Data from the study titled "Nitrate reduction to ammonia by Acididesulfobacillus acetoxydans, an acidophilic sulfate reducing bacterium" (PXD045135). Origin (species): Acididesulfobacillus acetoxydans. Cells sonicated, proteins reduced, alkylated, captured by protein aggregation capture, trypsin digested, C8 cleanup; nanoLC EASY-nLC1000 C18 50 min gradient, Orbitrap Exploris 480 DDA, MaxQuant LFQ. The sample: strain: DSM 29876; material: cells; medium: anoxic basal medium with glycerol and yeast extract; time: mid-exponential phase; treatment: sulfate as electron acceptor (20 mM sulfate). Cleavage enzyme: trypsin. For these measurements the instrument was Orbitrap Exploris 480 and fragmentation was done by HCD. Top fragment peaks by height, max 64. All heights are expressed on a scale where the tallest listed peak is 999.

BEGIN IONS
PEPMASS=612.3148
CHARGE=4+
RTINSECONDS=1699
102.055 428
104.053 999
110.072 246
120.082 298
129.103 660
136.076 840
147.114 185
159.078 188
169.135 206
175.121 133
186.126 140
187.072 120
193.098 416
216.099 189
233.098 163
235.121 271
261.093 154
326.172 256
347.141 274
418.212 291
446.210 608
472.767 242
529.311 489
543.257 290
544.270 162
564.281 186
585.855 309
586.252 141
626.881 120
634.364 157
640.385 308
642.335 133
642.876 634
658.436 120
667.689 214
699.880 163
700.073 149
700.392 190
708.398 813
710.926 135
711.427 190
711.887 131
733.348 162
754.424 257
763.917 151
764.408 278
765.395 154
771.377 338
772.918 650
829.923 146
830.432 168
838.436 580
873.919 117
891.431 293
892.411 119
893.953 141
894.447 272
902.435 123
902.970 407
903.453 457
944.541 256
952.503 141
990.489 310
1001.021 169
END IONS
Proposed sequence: MTNVPVEMEMNLLGNDRQKVK
ID confidence: very high
Elemental formula: C102H176N30O33S3
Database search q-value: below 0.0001
Protein: Uncharacterized protein (DEACI_2526, A0A8S0XC10)
Protein positions: 95-115
Observed mass: 2445.230 Da
Residues the ladder does not order: M1-T2, G14-D16, R17-V20
Interpreted peaks: {"102.055": "E immonium", "104.053": "M immonium", "129.103": "y1-H2O", "147.114": "y1", "216.099": "int(TN)", "233.098": "b2", "261.093": "int(EM)", "326.172": "int(PVE)", "347.141": "b3", "418.212": "a4", "446.210": "b4", "472.767": "y8^2", "529.311": "y9^2", "543.257": "b5", "585.855": "y10^2", "634.364": "y11-NH3^2", "642.335": "b6", "642.876": "y11^2", "658.436": "y5", "667.689": "y17^3", "699.880": "y12-NH3^2", "708.398": "y12^2", "763.917": "y13-H2O^2", "764.408": "y13-NH3^2", "771.377": "b7", "772.918": "y13^2", "829.923": "y14-NH3^2", "838.436": "y14^2", "893.953": "y15-H2O^2", "894.447": "y15-NH3^2", "902.435": "b8", "902.970": "y15^2", "944.541": "y8", "952.503": "y16^2", "1001.021": "y17^2"}